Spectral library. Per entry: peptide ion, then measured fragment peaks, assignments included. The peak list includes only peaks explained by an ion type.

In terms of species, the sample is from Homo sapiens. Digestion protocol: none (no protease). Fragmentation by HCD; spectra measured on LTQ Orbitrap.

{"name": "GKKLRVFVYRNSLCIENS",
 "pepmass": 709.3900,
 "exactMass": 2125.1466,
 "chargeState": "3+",
 "data": {"120.080": [16, "immonium F"], "136.075": [36, "immonium Y"], "169.097": [5, "b2-NH3"], "186.123": [11, "b2"], "202.082": [20, "y2-H2O"], "203.066": [43, "y2-NH3"], "220.092": [22, "y2"], "583.402": [4, "b5"], "681.410": [4, "b11++"], "715.922": [8, "b12-H2O++"], "724.929": [6, "b12++"], "772.953": [5, "b13-NH3++"], "781.473": [13, "b13++"], "824.462": [10, "b14-NH3++"], "824.958": [13, "b14-NH3++ 13C"], "832.972": [89, "b14++"], "881.002": [4, "b15-NH3++"], "889.516": [40, "b15++"], "945.526": [7, "b16-NH3++"], "946.022": [10, "b16-NH3++ 13C"], "954.035": [100, "b16++"], "1011.054": [14, "b17++"], "1011.554": [29, "b17++ 13C"]}}
Estimated probability: 98%